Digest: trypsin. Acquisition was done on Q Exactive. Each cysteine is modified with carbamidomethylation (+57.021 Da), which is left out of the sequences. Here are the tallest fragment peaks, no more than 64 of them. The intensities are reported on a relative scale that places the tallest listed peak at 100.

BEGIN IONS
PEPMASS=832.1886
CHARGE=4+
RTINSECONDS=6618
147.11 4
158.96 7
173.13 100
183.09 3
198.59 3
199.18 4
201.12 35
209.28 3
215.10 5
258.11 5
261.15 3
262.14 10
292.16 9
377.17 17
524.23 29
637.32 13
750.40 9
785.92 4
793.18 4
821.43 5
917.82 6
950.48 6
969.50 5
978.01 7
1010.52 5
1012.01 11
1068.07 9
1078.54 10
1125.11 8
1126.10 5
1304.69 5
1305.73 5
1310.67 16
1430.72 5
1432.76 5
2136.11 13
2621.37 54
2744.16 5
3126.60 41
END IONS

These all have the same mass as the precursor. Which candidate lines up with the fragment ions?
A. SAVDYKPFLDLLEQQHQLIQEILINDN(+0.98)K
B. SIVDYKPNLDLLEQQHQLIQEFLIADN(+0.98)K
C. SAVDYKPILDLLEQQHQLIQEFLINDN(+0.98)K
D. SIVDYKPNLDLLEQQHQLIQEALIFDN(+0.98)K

Best fit: D

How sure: 98%
Annotation:
y1	147.11
y2	262.14
y3	377.17
y4	524.23
y5	637.32
y6	750.40
y7	821.43
y8	950.48
y9	1078.54
y11	1304.69
y12	1432.76
y16²⁺	978.01
y22²⁺	1310.67
b2	201.12
b18²⁺	1068.07
y16-NH3²⁺	969.50
a2	173.13
int(VD)	215.10
int(EQ)	258.11
int(YK)	292.16